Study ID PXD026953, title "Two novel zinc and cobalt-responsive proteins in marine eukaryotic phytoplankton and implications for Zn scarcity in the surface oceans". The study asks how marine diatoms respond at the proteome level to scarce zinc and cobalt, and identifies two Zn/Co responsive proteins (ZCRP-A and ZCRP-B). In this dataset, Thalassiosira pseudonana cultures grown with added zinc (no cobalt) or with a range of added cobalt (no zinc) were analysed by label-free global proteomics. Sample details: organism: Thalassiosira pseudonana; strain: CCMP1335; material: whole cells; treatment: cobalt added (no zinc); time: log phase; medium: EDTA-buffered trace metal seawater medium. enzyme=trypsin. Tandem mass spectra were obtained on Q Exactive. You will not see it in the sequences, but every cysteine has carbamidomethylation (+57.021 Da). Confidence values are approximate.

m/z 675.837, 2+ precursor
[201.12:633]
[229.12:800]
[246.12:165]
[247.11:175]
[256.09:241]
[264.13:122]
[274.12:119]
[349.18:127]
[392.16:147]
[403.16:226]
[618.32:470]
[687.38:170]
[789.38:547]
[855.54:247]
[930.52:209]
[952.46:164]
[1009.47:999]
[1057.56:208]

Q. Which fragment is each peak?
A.
y3 349.18
y6 618.32
y8 789.38
y10 1009.47
b2 229.12
a2 201.12
int(GYGN) 392.16

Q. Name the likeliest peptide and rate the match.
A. DLIGYGNPATSSR (near certain)

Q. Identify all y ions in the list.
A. y3, y6, y8 and y10.

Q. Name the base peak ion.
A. Ion y10 is the peak at m/z 1009.47: the last 10 residues (GYGNPATSSR), charge 1+.

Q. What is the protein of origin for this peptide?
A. Chitooligosaccharide deacetylase (CDA1, B8C978, Thalassiosira pseudonana), residues 2 to 14.

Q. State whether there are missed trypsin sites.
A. The peptide contains none.